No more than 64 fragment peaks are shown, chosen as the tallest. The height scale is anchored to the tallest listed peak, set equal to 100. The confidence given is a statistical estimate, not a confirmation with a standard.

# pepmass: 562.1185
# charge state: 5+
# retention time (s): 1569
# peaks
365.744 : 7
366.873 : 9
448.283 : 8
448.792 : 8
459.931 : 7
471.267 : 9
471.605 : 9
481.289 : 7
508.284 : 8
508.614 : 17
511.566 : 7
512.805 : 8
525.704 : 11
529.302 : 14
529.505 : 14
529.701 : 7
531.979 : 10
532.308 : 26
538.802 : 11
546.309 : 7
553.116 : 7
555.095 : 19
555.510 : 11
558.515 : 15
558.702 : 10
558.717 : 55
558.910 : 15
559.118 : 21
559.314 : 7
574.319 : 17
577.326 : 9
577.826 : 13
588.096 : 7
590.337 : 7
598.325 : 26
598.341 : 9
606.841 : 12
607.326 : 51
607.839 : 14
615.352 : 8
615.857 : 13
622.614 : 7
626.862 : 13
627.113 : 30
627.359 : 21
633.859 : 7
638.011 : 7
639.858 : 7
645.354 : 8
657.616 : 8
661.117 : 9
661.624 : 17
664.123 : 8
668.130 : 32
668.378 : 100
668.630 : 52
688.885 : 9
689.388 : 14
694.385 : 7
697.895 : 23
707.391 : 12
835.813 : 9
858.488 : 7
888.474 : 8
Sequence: HPGSQRKPPLDAKQIEEARKVFKF
Conf.: 90%
PTMs: none
Chemical formula: C127H204N38O34
Theoretical neutral mass: 2805.5402 Da
Precursor mass error: +5.7 ppm
Backbone bonds with an ion: 8 of 23
Fragment matches: precursor-NH3(5+) 558.717, b(11)(2+) 607.326, b(11)-H2O(2+) 598.325, y(11)(2+) 697.895, precursor-H2O(5+) 558.515, y(11)-NH3(2+) 689.388, y(13)(3+) 531.979, b(13)(3+) 471.605, y(11)-H2O(2+) 688.885, b(10)(3+) 366.873, y(9)(2+) 577.326, y(7)(2+) 448.283, y(8)(2+) 512.805, b(8) 888.474, y(10)(2+) 633.859, b(17)(3+) 638.011

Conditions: Taxon: Mus musculus. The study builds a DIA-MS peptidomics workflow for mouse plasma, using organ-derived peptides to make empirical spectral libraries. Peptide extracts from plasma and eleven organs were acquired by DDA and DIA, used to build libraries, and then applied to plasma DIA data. Recorded for this sample: material: liver; extract: endogenous peptide extract. Undigested sample; no protease applied. Which instrument? timsTOF HT.